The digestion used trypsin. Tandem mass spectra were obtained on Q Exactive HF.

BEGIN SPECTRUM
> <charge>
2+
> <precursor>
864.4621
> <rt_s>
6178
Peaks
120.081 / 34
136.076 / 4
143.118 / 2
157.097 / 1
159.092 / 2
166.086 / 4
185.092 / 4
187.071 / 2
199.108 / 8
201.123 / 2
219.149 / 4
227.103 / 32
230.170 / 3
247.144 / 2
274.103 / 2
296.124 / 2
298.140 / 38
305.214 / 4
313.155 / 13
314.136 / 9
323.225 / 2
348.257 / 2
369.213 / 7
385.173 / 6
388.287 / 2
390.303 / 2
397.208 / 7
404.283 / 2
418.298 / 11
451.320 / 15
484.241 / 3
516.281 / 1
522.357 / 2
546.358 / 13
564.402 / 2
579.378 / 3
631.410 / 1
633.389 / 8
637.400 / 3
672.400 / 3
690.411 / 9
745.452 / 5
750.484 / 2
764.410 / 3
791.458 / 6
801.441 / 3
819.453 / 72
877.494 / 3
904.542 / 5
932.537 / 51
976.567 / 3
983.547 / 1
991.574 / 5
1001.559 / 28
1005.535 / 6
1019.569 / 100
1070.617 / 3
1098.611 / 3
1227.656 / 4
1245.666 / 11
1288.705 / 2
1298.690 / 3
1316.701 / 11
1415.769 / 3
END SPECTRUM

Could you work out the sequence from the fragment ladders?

Neutral precursor mass: 1726.910 Da, from m/z 864.4621 at charge 2+.

b ladder from the N-terminus, baseline proton = 1.007:
b1 418.298: +417.291 = L/I with the terminal +304.21
b2 546.358: +128.060 = Q
b3 633.389: +87.031 = S
b4 690.411: +57.022 = G
b5 819.453: +129.042 = E
b6 932.537: +113.084 = L/I
b7 1019.569: +87.032 = S
b9 1245.666: +226.097 = a gap that fits E + P (order open)
b10 1316.701: +71.035 = A
b11 1415.769: +99.068 = V
From the last b ion to the whole peptide (MH+, less water): 294.14 = perhaps F + F

That gives (+304.21)-LQSGELS[226.097]AV[294.14]; these steps do not settle the rest. Mass does not tell L from I, so L stands for either.

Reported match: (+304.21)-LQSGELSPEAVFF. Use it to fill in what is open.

226.097 Da is PE, whose residues add up to 226.095.
294.14 Da is FF, whose residues add up to 294.137.
The peptide's calculated mass is 1726.910 Da.

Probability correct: 99%
Peak identities: 120.081: imm(F) | 157.097: internal SP-CO | 166.086: y1 | 185.092: internal SP | 187.071: internal GE | 199.108: internal PE-CO | 201.123: internal LS | 219.149: internal VF-CO | 227.103: internal PE | 247.144: internal VF | 274.103: internal SGE | 296.124: internal SPE-H2O | 298.140: internal PEA | 305.214: whole tag | 313.155: y2 | 314.136: internal SPE | 385.173: internal SPEA | 390.303: a1 | 397.208: internal PEAV | 418.298: b1 | 546.358: b2 | 633.389: b3 | 672.400: b4-H2O | 690.411: b4 | 791.458: a5 | 801.441: b5-H2O | 819.453: b5 | 904.542: a6 | 932.537: b6 | 991.574: a7 | 1001.559: b7-H2O | 1019.569: b7 | 1098.611: b8-H2O | 1227.656: b9-H2O | 1245.666: b9 | 1288.705: a10 | 1298.690: b10-H2O | 1316.701: b10 | 1415.769: b11